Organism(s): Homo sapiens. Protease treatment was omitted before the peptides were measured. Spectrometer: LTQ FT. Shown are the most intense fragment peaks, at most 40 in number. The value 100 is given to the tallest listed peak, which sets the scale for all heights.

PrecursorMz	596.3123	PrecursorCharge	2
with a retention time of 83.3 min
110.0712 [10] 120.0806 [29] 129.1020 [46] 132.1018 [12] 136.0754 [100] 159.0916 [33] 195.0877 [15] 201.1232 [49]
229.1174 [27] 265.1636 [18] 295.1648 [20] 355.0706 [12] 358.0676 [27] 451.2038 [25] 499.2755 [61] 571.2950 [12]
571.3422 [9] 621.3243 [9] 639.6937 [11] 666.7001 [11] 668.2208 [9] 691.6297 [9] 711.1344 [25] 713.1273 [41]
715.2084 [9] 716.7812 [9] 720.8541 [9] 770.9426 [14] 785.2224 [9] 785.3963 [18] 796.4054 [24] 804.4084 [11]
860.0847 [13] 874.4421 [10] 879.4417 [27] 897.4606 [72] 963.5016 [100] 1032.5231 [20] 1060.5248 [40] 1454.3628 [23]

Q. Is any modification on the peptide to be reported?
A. Modifications to report: none.

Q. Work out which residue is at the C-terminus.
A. Leucine or isoleucine (L/I).

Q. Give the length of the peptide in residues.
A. Residues: 9.

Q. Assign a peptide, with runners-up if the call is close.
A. VEWRPQTYL
Estimated confidence: 99%

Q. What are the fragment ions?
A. 132.1018 = y1 | 136.0754 = imm(Y) | 159.0916 = imm(W) | 201.1232 = a2 | 229.1174 = b2 | 295.1648 = y2 | 571.2950 = b4 | 621.3243 = y5 | 796.4054 = b6 | 879.4417 = b7-H2O | 897.4606 = b7 | 963.5016 = y7 | 1032.5231 = a8 | 1060.5248 = b8

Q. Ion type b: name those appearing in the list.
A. b2, b4, b6, b7 and b8.

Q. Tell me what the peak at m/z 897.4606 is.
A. m/z 897.4606 is identified as b7, representing the first 7 residues (VEWRPQT), charge 1+.

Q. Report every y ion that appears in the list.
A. y1, y2, y5 and y7.

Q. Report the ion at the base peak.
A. Identity of m/z 963.5016: y7 - the last 7 residues (WRPQTYL), charge 1+.